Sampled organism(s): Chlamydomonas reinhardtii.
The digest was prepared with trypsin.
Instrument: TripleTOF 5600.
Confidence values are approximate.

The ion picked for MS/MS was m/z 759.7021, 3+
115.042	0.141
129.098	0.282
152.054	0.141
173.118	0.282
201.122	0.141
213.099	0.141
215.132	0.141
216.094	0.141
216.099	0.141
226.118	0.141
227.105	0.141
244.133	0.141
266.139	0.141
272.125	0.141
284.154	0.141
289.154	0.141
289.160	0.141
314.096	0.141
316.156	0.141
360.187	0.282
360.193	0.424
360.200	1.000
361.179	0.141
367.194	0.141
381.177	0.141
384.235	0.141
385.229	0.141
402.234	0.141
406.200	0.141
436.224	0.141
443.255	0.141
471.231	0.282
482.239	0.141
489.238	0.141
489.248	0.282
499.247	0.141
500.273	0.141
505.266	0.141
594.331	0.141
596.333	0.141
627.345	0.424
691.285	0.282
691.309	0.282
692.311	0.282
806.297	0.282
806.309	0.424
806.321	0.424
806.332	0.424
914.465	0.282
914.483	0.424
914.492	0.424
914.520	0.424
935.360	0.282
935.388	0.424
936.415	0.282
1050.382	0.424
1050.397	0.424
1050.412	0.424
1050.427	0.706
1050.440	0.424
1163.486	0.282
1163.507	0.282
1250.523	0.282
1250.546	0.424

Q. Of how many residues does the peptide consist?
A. Residues: 21.

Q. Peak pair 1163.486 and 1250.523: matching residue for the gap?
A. Observed difference: 87.037. Matching residue: serine (S). Residue mass: 87.032.

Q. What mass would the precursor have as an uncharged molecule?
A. 2276.084 Da. Working: subtract the proton mass 1.00728 from the m/z, then multiply by 3.

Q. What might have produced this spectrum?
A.
  WTKPSVTNISLDEDSDEAGGR (99%)

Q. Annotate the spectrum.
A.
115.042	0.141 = n/a
129.098	0.282 = n/a
152.054	0.141 = n/a
173.118	0.282 = n/a
201.122	0.141 = n/a
213.099	0.141 = n/a
215.132	0.141 = n/a
216.094	0.141 = n/a
216.099	0.141 = n/a
226.118	0.141 = n/a
227.105	0.141 = n/a
244.133	0.141 = n/a
266.139	0.141 = n/a
272.125	0.141 = n/a
284.154	0.141 = n/a
289.154	0.141 = n/a
289.160	0.141 = y3
314.096	0.141 = n/a
316.156	0.141 = n/a
360.187	0.282 = n/a
360.193	0.424 = n/a
360.200	1.000 = y4
361.179	0.141 = n/a
367.194	0.141 = n/a
381.177	0.141 = n/a
384.235	0.141 = n/a
385.229	0.141 = n/a
402.234	0.141 = n/a
406.200	0.141 = n/a
436.224	0.141 = n/a
443.255	0.141 = n/a
471.231	0.282 = y5-H2O
482.239	0.141 = n/a
489.238	0.141 = y5
489.248	0.282 = n/a
499.247	0.141 = n/a
500.273	0.141 = n/a
505.266	0.141 = n/a
594.331	0.141 = n/a
596.333	0.141 = n/a
627.345	0.424 = n/a
691.285	0.282 = n/a
691.309	0.282 = y7
692.311	0.282 = n/a
806.297	0.282 = n/a
806.309	0.424 = n/a
806.321	0.424 = n/a
806.332	0.424 = y8
914.465	0.282 = b8
914.483	0.424 = n/a
914.492	0.424 = n/a
914.520	0.424 = n/a
935.360	0.282 = y9
935.388	0.424 = n/a
936.415	0.282 = n/a
1050.382	0.424 = n/a
1050.397	0.424 = y10
1050.412	0.424 = n/a
1050.427	0.706 = n/a
1050.440	0.424 = n/a
1163.486	0.282 = y11
1163.507	0.282 = n/a
1250.523	0.282 = y12
1250.546	0.424 = n/a